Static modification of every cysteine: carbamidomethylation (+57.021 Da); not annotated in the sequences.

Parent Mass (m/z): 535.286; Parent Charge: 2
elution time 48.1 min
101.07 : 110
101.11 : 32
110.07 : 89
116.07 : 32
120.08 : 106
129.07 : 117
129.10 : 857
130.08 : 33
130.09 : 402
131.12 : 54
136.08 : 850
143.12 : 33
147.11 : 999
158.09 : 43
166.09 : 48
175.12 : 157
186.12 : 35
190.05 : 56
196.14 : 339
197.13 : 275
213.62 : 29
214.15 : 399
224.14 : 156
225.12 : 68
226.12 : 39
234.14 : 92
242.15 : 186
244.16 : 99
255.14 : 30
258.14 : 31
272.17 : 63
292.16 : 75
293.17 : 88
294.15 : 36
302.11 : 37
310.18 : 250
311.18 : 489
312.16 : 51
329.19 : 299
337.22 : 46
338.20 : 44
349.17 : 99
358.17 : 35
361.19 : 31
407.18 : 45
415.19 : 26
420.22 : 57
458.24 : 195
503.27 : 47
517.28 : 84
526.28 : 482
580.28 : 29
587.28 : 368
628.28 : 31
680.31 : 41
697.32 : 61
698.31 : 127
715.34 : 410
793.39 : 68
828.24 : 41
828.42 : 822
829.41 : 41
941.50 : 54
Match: QILQEEGPR
How sure: confident
Explained intensity: 46%
Bond coverage: 8 of 8
Taxon: Mus musculus
Measured neutral mass: 1068.557 Da
Stretches of unproven order: none
Ions assigned:
175.12	y1 +R
272.17	y2 +P
329.19	y3 +G
458.24	y4 +E
587.28	y5 +E
715.34	y6 +Q
358.17	y6^2+
828.42	y7 +L
941.50	y8 +I
242.15	b2 +QI
158.09	y1-17
255.14	y2-17
311.18	y3-18
312.16	y3-17
697.32	y6-18
698.31	y6-17
349.17	y6-18^2+
224.14	b2-18
225.12	b2-17
337.22	b3-18
338.20	b3-17
101.07	a1
214.15	a2
526.28	prec-18^2+

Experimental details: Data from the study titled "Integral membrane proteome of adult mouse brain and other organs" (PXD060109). The sample is from Mus musculus. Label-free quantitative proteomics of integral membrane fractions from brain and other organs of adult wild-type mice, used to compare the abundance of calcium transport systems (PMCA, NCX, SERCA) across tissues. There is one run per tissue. Conditions of this sample: genotype: wild type; material: kidney; extract: integral membrane fraction (carbonate-extracted); time: adult. The protease here was trypsin.